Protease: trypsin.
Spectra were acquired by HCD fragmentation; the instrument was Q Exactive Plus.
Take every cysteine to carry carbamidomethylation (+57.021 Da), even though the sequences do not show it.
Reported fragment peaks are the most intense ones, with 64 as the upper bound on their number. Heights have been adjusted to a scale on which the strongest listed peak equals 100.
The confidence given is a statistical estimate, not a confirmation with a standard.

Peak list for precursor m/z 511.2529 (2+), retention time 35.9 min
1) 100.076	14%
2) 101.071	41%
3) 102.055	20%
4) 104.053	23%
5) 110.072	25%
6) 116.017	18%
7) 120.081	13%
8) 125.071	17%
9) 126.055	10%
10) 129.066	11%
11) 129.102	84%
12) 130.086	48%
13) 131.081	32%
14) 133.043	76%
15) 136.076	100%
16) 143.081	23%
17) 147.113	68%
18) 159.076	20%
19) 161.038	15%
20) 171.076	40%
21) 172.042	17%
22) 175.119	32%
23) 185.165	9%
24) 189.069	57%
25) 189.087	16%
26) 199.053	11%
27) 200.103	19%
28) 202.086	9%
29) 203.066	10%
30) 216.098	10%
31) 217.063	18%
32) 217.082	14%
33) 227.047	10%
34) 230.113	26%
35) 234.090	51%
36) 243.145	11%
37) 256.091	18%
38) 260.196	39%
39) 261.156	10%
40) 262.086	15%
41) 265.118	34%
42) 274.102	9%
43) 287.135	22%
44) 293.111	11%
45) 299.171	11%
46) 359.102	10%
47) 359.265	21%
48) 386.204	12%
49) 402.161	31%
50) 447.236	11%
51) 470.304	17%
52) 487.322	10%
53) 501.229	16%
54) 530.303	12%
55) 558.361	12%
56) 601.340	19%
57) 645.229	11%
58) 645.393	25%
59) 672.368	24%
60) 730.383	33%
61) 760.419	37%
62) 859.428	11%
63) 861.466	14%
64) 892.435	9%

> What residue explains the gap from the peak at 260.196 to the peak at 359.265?
That is a gap of 99.069, so it matches valine (V) (residue mass 99.068).

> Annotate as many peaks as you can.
{"y1": 147.11, "y2": 260.20, "y3": 359.27, "y4": 487.32, "y5": 558.36, "y6": 645.39, "y7": 760.42, "y8": 861.47, "b2": 262.09, "y1-H2O": 129.10, "y1-NH3": 130.09, "b3-H2O": 359.10, "b6-H2O": 645.23, "a1": 133.04, "a2": 234.09, "internal DSA-H2O": 256.09, "internal DSA": 274.10, "internal SAQ": 287.14, "internal AQV": 299.17, "internal SAQV": 386.20, "internal DSAQ": 402.16, "imm(Q)": 101.07}

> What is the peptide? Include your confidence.
CTDSAQVLK [99%]